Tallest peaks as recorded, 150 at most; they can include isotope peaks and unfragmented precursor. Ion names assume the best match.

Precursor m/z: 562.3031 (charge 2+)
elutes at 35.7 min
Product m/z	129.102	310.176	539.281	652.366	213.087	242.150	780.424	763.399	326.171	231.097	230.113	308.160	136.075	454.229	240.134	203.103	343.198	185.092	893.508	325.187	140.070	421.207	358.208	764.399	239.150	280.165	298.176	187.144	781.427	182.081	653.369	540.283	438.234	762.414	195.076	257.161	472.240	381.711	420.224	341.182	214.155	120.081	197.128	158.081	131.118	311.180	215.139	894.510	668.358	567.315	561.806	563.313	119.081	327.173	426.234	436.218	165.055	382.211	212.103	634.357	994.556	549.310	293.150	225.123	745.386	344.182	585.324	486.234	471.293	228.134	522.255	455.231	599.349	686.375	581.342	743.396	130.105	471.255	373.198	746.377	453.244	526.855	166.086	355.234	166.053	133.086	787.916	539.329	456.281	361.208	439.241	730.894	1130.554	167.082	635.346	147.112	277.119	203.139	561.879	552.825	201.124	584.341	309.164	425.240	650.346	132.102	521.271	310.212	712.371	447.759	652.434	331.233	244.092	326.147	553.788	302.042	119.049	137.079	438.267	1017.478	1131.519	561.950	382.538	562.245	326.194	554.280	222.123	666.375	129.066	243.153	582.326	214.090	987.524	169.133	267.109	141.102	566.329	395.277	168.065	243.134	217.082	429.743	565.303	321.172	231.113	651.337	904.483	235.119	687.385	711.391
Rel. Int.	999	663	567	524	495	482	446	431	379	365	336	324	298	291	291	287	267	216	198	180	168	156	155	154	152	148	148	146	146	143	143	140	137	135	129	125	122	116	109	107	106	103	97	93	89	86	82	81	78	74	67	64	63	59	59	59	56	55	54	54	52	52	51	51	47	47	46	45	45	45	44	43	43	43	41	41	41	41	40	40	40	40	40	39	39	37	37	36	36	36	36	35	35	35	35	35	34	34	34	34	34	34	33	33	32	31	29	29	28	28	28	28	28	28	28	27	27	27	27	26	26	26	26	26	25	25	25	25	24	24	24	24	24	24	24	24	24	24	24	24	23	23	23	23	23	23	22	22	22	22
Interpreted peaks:
mz,ion
182.081,y1 +Y
310.176,y2 +K
438.234,y3 +Q
539.281,y4 +T
652.366,y5 +I
780.424,y6 +Q
893.508,y7 +I
994.556,y8 +T
231.097,b2 +ET
344.182,b3 +I
472.240,b4 +Q
585.324,b5 +I
686.375,b6 +T
293.150,y2-NH3
420.224,y3-H2O
421.207,y3-NH3
521.271,y4-H2O
522.255,y4-NH3
634.357,y5-H2O
635.346,y5-NH3
762.414,y6-H2O
763.399,y6-NH3
381.711,y6-H2O++
213.087,b2-H2O
326.171,b3-H2O
454.229,b4-H2O
567.315,b5-H2O
668.358,b6-H2O
203.103,a2
553.788,p-NH3++
187.144,internal-TI-CO
197.128,internal-TI-H2O
212.103,internal-TQ-H2O
214.155,internal-IQ-CO
215.139,internal-TI
230.113,internal-TQ
242.150,internal-IQ
257.161,internal-QK
325.187,internal-TIQ-H2O
343.198,internal-TIQ
355.234,internal-IQI
358.208,internal-TQK
456.281,internal-TIQI
471.255,internal-QITQ
471.293,internal-ITQK
136.075,imm(Y)
137.079,imm(Y) isotope
214.090,b2-H2O isotope
243.153,internal-IQ isotope
311.180,y2 isotope
326.194,internal-TIQ-H2O isotope
327.173,b3-H2O isotope
382.211,y6-H2O++ isotope
439.241,y3 isotope
455.231,b4-H2O isotope
540.283,y4 isotope
653.369,y5 isotope
687.385,b6 isotope
764.399,y6-NH3 isotope
781.427,y6 isotope
894.510,y7 isotope
Peptide candidates:
#1 ETIQITQKY (prob. 99%)
Modifications: none | Formula: C50H82N12O17 | Monoisotopic mass: 1122.5921 Da | Backbone bonds with an ion: 8 of 8 | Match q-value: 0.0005 | Protein: Vacuolar protein sorting-associated protein 8 homolog (VPS8, Q8N3P4) | Observed mass: 1122.592 Da | Order taken from the database: none

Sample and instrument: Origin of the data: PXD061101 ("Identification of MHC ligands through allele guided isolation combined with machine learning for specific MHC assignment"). This one is from Homo sapiens. Recorded for this sample: strain: LP-1; material: cell line MHC class I immunopeptides; extract: 35% acetonitrile C18 elution. Enzyme: none (no digestion step). The instrument in this experiment was Q Exactive; ions were fragmented by HCD.